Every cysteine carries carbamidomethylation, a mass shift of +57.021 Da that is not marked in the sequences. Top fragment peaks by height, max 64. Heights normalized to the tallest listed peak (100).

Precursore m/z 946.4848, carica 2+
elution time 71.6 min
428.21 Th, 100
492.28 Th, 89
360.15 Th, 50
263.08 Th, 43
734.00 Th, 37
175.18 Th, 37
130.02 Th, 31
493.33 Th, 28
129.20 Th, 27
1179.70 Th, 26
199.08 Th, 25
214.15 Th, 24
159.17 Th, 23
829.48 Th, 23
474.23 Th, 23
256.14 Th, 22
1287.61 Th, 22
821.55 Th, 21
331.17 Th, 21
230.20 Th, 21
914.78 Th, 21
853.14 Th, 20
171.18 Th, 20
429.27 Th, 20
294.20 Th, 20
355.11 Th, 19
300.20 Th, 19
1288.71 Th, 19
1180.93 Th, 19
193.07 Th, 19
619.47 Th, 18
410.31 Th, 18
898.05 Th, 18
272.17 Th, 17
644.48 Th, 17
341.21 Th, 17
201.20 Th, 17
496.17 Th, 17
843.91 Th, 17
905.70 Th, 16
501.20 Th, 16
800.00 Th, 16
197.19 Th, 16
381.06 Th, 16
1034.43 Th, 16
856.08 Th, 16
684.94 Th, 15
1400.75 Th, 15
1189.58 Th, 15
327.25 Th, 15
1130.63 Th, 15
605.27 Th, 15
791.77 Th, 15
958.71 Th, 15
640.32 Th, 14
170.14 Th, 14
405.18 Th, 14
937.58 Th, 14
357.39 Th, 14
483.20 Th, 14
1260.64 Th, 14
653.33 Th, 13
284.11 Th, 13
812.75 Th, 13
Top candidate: WPSGIKDGAEFVIPTM(ox)K - 90%
Modifications: oxidation on M16; Elemental formula: C87H134N20O25S; Calculated mass: 1890.9550 Da; Mass error: +0.0 ppm; Share of listed intensity explained: 34%; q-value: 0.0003; Neutral mass: 1890.955 Da; Order not shown by the fragments: W1-P2, S3-G4, I5-V12, P14-T15, M16-K17
Annotated peaks:
m/z 129.20: y1-H2O
m/z 130.02: y1-NH3
m/z 256.14: a2
m/z 284.11: b2
m/z 294.20: y2
m/z 410.31: b4-H2O
m/z 428.21: b4
m/z 429.27: b4 isotope
m/z 474.23: y4-H2O
m/z 492.28: y4
m/z 493.33: y4 isotope
m/z 605.27: y5
m/z 937.58: precursor-H2O 2+
m/z 1287.61: b12
m/z 1288.71: b12 isotope
m/z 1400.75: b13

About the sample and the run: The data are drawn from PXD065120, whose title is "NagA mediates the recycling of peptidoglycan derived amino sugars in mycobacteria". Material from Mycolicibacterium smegmatis was analysed. Sample conditions: material: whole cells; medium: Middlebrook 7H9; time: mid-exponential phase (OD600 0.8); genotype: nagA deletion mutant. The proteins were cleaved with trypsin. Measurements were performed with Orbitrap Fusion as the instrument. Fragment m/z values are accurate only to about 0.5.